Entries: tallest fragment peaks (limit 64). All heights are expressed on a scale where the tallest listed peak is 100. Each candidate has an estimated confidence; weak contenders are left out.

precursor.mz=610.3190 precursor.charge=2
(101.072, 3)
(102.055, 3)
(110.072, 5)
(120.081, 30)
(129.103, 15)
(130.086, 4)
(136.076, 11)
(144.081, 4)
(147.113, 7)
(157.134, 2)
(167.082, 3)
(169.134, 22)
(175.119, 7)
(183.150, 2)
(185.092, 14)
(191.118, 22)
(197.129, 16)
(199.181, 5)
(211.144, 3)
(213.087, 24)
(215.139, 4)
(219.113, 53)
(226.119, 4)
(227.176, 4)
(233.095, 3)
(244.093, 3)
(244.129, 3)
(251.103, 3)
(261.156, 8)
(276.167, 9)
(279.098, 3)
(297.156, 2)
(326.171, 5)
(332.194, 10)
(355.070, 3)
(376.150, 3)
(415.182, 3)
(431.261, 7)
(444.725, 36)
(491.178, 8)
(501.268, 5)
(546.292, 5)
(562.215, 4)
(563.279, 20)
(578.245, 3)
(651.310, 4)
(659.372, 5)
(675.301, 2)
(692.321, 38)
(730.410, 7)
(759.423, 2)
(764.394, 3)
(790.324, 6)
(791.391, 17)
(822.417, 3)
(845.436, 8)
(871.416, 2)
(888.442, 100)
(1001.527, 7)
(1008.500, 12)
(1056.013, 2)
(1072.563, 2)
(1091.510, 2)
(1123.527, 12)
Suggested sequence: FALPVEGTETR
Conf.: 0.99
Not ruled out: nothing close
Mods: none
Precursor error: -0.8 ppm
Backbone bonds with an ion: 8 of 10
Source protein: COP9 signalosome complex subunit 5 (COPS5, Q92905)
Measured neutral mass: 1218.623 Da
Residues whose order the peaks leave open: G7-E9
Ion assignments:
imm E 102.06
imm F 120.08
PV-CO internal 169.13
y1 175.12
LP-CO internal 183.15
a2 191.12
PV internal 197.13
LP internal 211.14
b2 219.11
y2 276.17
PVE internal 326.17
b3 332.19
y8++ 444.73
y9++ 501.27
y5 563.28
y6-NH3 675.30
y6 692.32
y7 791.39
y8-NH3 871.42
y8 888.44
y9 1001.53
y10 1072.56

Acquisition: The sample under study is from Homo sapiens. Fragmentation was carried out by HCD.